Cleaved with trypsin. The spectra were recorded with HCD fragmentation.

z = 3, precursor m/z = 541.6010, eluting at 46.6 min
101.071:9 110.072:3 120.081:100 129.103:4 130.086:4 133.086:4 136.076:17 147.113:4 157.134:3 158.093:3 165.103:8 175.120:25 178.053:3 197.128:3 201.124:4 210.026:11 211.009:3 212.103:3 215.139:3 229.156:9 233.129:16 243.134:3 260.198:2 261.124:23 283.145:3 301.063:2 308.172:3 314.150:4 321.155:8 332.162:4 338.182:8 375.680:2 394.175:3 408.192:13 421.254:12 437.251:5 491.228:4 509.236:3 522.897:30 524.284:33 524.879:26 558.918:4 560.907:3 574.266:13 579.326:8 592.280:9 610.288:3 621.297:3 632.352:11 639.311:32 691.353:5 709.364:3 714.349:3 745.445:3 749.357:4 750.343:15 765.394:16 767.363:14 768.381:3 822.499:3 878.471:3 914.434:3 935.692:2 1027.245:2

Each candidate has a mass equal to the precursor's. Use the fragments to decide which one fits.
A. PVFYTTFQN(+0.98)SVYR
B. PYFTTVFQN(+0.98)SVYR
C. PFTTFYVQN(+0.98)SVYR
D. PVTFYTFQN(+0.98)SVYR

Which one? B, PYFTTVFQN(+0.98)SVYR.

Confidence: 99%
Annotated peaks: 101.07 [imm Q] | 120.08 [imm F] | 136.08 [imm Y] | 158.09 [y1-NH3] | 175.12 [y1] | 201.12 [internal TV] | 233.13 [a2] | 261.12 [b2] | 321.16 [y2-NH3] | 338.18 [y2] | 375.68 [y6-NH3²⁺] | 408.19 [b3] | 437.25 [y3] | 491.23 [b4-H2O] | 509.24 [b4] | 524.28 [y4] | 592.28 [b5-H2O] | 610.29 [b5] | 621.30 [y5-H2O] | 639.31 [y5] | 691.35 [b6-H2O] | 709.36 [b6] | 749.36 [y6-H2O] | 750.34 [y6-NH3] | 767.36 [y6] | 914.43 [y7]